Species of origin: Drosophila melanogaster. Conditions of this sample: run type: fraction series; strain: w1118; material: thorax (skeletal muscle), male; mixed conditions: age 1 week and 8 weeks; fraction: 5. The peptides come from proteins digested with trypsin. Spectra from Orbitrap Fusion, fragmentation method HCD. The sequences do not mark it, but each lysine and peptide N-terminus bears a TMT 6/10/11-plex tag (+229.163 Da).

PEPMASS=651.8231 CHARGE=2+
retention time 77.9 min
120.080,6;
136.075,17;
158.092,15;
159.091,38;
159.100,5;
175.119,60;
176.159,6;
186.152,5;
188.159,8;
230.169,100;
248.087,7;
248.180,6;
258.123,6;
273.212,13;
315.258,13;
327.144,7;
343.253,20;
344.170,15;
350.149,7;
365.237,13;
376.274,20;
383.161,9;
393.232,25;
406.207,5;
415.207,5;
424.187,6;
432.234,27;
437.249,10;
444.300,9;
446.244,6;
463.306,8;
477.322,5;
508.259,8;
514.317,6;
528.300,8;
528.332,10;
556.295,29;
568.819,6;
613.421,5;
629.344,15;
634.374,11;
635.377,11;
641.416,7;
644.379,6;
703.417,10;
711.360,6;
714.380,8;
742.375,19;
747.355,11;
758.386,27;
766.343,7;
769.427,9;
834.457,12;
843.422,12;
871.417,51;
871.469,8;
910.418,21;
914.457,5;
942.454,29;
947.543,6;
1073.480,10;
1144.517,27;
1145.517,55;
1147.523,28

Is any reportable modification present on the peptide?
No, there is none to report.

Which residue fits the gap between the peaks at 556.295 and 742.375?
The residue mass of tryptophan (W) is 186.079, which matches the gap of 186.080.

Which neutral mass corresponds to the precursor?
Result 1301.632 Da; calc: (m/z − 1.00728) × 2.

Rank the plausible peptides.
YYWEAWR
Confidence: confident

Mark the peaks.
cleaved tag (230.169) | y(1) (175.119) | b(4) (871.417) | imm W (159.091) | b(5) (942.454) | b(2) (556.295) | y(3) (432.234) | b(1) (393.232) | y(6) (910.418) | b(3) (742.375) | imm Y (136.075) | y(1)-NH3 (158.092) | y(2)-NH3 (344.170) | a(1) (365.237) | a(4) (843.422) | y(5) (747.355) | a(3) (714.380) | a(2) (528.300) | a(5) (914.457) | y(3)-NH3 (415.207)
Likely interfering peptide: ITTSAMLHVYETK, charge 3, m/z 651.37; its peaks: y(1) (376.274) | b(2) (444.300) | y(2) (477.322) | b(5) (703.417) | y(4) (769.427) | b(6) (834.457) | b(7) (947.543)